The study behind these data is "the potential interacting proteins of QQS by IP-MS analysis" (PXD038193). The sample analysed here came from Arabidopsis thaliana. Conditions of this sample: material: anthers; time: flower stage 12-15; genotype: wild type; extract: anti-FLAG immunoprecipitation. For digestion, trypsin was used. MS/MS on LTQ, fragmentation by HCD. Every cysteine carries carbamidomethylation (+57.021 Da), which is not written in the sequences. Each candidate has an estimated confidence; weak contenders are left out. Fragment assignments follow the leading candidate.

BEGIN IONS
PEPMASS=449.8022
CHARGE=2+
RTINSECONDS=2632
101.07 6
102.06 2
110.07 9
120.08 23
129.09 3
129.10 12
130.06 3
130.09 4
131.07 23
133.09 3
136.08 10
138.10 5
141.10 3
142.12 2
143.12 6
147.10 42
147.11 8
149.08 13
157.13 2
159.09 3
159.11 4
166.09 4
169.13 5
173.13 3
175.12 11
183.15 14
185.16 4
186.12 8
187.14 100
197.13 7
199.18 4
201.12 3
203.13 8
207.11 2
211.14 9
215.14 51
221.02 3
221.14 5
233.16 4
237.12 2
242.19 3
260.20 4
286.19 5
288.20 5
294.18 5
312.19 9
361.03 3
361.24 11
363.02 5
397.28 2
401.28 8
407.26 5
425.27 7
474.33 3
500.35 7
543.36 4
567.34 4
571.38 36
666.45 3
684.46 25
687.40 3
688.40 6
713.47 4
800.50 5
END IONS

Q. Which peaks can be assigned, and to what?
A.
  147.11 y1
  260.20 y2
  361.24 y3
  474.33 y4
  571.38 y5
  286.19 y5(2+)
  684.46 y6
  215.14 b2
  425.27 b4
  129.10 y1-H2O
  130.09 y1-NH3
  242.19 y2-H2O
  666.45 y6-H2O
  197.13 b2-H2O
  407.26 b4-H2O
  187.14 a2
  397.28 a4
  183.15 internal LP-CO
  211.14 internal LP
  294.18 internal PLT-H2O
  312.19 internal PLT

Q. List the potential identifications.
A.
1) TLLPLTLK (0.99)

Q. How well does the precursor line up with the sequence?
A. The m/z calculates to 449.8022, so the error is -0.1 ppm.

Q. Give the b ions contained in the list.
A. b2 and b4.